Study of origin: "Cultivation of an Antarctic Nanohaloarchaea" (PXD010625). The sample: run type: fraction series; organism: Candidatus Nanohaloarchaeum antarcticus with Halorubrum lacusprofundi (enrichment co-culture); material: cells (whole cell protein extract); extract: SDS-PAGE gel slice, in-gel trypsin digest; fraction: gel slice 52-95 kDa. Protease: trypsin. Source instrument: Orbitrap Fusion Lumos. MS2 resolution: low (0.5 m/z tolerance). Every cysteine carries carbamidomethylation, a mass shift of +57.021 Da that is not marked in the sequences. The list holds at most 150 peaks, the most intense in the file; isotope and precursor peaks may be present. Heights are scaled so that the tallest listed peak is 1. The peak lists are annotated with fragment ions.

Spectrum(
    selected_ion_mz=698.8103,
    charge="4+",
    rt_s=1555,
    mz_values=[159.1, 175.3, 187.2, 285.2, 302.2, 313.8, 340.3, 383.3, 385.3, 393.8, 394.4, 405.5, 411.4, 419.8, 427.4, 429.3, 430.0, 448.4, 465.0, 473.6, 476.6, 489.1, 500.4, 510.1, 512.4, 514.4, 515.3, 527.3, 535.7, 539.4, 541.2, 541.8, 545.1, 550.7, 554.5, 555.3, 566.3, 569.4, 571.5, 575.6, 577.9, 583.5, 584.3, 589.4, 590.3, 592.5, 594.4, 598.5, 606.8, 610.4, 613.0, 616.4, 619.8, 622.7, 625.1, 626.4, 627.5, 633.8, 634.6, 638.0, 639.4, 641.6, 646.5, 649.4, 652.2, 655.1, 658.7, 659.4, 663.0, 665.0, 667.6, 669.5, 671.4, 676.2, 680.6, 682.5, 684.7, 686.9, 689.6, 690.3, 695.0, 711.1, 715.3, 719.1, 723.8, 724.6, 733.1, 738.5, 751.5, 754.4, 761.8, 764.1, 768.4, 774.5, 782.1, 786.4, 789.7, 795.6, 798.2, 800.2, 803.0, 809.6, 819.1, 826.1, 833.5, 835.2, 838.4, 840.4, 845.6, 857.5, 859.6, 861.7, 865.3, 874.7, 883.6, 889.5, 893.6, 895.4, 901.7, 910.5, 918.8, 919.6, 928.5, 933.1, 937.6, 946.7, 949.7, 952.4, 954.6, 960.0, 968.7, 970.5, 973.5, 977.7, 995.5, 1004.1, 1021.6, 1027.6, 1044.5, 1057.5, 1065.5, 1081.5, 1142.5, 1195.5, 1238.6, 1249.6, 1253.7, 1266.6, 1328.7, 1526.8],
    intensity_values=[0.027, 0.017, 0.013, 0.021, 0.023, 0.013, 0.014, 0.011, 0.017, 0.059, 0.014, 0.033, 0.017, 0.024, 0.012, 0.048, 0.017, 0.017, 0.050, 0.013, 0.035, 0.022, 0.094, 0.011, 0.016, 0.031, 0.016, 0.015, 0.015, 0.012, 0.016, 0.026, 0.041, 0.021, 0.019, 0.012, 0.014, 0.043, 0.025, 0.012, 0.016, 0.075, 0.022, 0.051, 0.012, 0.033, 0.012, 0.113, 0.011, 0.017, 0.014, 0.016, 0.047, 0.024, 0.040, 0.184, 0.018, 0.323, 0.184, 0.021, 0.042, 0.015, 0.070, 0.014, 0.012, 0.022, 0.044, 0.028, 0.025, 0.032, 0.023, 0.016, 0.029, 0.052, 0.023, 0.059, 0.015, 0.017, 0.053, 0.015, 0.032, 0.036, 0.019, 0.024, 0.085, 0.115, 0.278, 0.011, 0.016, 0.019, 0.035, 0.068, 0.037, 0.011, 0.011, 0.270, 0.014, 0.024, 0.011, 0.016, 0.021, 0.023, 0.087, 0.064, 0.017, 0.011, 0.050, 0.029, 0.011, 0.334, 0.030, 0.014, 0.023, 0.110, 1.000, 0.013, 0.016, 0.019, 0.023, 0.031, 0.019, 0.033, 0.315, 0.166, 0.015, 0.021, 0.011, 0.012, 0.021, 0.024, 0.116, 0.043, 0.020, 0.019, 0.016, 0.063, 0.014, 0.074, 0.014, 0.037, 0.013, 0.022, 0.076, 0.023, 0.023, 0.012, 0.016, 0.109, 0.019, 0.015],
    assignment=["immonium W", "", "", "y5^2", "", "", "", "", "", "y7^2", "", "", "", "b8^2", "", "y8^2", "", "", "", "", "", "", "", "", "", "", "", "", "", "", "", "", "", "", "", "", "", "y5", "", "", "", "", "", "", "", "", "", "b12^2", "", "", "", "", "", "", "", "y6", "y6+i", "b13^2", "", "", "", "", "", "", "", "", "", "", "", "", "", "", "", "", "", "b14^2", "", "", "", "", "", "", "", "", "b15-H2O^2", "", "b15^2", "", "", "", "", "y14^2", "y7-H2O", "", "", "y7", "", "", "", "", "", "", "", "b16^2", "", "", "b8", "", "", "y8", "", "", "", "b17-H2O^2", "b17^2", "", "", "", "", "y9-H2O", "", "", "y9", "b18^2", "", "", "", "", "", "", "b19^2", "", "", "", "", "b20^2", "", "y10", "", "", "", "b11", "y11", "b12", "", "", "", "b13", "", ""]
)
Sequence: GGERDGEHGGENAPTWDVAACGGTHVR
ID confidence: 99%
Elemental formula: C113H170N40O42S | Backbone bonds with an ion: 13 of 26